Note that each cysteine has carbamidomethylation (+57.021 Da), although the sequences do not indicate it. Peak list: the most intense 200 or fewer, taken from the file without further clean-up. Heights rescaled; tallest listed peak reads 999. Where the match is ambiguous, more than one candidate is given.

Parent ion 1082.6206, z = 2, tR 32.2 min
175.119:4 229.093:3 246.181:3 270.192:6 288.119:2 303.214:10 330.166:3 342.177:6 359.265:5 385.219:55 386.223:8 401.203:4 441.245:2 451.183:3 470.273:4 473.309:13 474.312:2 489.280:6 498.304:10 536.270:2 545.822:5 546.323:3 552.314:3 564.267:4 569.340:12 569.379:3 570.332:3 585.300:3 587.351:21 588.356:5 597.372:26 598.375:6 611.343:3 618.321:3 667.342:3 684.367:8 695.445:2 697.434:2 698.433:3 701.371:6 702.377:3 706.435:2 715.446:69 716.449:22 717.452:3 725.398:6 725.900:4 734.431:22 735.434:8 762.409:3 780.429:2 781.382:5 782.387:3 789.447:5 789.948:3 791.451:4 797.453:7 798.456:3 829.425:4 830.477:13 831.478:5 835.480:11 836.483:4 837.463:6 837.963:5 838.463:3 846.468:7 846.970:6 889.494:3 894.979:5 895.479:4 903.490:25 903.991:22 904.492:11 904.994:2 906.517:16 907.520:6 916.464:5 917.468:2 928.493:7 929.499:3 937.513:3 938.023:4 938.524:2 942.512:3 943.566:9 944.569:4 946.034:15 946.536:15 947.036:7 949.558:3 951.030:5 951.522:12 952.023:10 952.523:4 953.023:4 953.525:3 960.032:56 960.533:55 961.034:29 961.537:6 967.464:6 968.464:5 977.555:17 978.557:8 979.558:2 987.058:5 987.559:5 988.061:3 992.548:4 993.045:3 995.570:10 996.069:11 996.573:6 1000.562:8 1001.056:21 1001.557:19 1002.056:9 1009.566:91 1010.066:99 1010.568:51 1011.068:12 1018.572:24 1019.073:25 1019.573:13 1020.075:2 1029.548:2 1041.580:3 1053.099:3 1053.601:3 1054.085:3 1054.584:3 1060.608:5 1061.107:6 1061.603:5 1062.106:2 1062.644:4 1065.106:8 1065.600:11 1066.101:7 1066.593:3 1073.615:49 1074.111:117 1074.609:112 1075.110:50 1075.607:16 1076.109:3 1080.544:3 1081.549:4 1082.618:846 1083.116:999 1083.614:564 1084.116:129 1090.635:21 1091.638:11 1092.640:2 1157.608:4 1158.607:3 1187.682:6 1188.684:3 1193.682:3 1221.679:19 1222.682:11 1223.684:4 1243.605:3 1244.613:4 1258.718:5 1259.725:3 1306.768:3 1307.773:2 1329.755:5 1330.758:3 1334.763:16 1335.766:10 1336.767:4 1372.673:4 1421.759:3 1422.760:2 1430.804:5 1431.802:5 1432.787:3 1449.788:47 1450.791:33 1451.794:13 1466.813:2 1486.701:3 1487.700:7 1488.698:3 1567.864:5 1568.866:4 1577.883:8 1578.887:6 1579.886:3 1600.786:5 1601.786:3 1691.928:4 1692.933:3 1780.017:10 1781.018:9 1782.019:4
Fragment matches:
- int. NN, 229.093
- y2, 246.181
- b2, 270.192
- int. NNL, 342.177
- y3, 359.265
- b3, 385.219
- b3 isotope, 386.223
- int. NNLV, 441.245
- int. KNNL, 470.273
- y4, 473.309
- y4 isotope, 474.312
- b9²⁺, 489.280
- b4, 498.304
- b10²⁺, 545.822
- b10²⁺ isotope, 546.323
- a5, 569.379
- y5, 587.351
- y5 isotope, 588.356
- b5, 597.372
- b5 isotope, 598.375
- b11²⁺, 611.343
- a6, 706.435
- y6, 715.446
- y6 isotope, 716.449
- y6 2nd isotope, 717.452
- b13²⁺, 725.398
- b13²⁺ isotope, 725.900
- b6, 734.431
- b6 isotope, 735.434
- b14²⁺, 789.447
- b14²⁺ isotope, 789.948
- y7, 830.477
- y7 isotope, 831.478
- b7, 835.480
- b7 isotope, 836.483
- b15-H2O²⁺, 837.463
- b15-H2O²⁺ isotope, 837.963
- b15-H2O²⁺ 2nd isotope, 838.463
- b15²⁺, 846.468
- b15²⁺ isotope, 846.970
- b8-NH3, 889.494
- b16-NH3²⁺, 894.979
- b16-NH3²⁺ isotope, 895.479
- b16²⁺, 903.490
- b16²⁺ isotope, 903.991
- b16²⁺ 2nd isotope, 904.492
- b16²⁺ 3rd isotope, 904.994
- b8, 906.517
- b8 isotope, 907.520
- y8, 943.566
- y8 isotope, 944.569
- a9, 949.558
- b17-H2O²⁺, 951.030
- b17-NH3²⁺, 951.522
- b17-NH3²⁺ isotope, 952.023
- b17-NH3²⁺ 2nd isotope, 952.523
- b17-NH3²⁺ 3rd isotope, 953.023
- b17²⁺, 960.032
- b17²⁺ isotope, 960.533
- b17²⁺ 2nd isotope, 961.034
- b17²⁺ 3rd isotope, 961.537
- b9, 977.555
- b9 isotope, 978.557
- b9 2nd isotope, 979.558
- y18-H2O²⁺, 995.570
- y18-H2O²⁺ isotope, 996.069
- y18-H2O²⁺ 2nd isotope, 996.573
- b18-H2O²⁺, 1000.562
- b18-NH3²⁺, 1001.056
- b18-NH3²⁺ isotope, 1001.557
- b18-NH3²⁺ 2nd isotope, 1002.056
- b18²⁺, 1009.566
- b18²⁺ isotope, 1010.066
- b18²⁺ 2nd isotope, 1010.568
- b18²⁺ 3rd isotope, 1011.068
- a10, 1062.644
- p-H2O²⁺, 1073.615
- p-NH3²⁺, 1074.111
- p-NH3²⁺ isotope, 1074.609
- p-NH3²⁺ 2nd isotope, 1075.110
- p-NH3²⁺ 3rd isotope, 1075.607
- p²⁺, 1082.618
- p²⁺ isotope, 1083.116
- p²⁺ 2nd isotope, 1083.614
- p²⁺ 3rd isotope, 1084.116
- b10, 1090.635
- b10 isotope, 1091.638
- b10 2nd isotope, 1092.640
- y10, 1187.682
- y10 isotope, 1188.684
- a11, 1193.682
- b11, 1221.679
- b11 isotope, 1222.682
- b11 2nd isotope, 1223.684
- y11, 1258.718
- y11 isotope, 1259.725
- a12, 1306.768
- a12 isotope, 1307.773
- y12, 1329.755
- y12 isotope, 1330.758
- b12, 1334.763
- b12 isotope, 1335.766
- b12 2nd isotope, 1336.767
- y13, 1430.804
- y13 isotope, 1431.802
- b13, 1449.788
- b13 isotope, 1450.791
- b13 2nd isotope, 1451.794
- y14, 1567.864
- y14 isotope, 1568.866
- b14, 1577.883
- b14 isotope, 1578.887
- b14 2nd isotope, 1579.886
- b15, 1691.928
- b15 isotope, 1692.933
- y16, 1780.017
- y16 isotope, 1781.018
- y16 2nd isotope, 1782.019
Likeliest peptide: RLDLVHTAALMLDKNNLVK
Certainty: 0.99
Molecular formula: C95H166N28O27S; Calculated monoisotopic mass: 2163.2198 Da; Precursor error: +3.2 ppm; Matched intensity: 91%; Cleavages seen: 17 of 18; From protein: U5 small nuclear ribonucleoprotein 200 kDa helicase (SNRNP200, O75643); Protein's organism: Homo sapiens

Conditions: The origin of the sample is Homo sapiens. Sample details: strain: HEK293T; material: cells; treatment: control immunoprecipitation. The peptides result from digestion with trypsin. Ion dissociation was performed by HCD.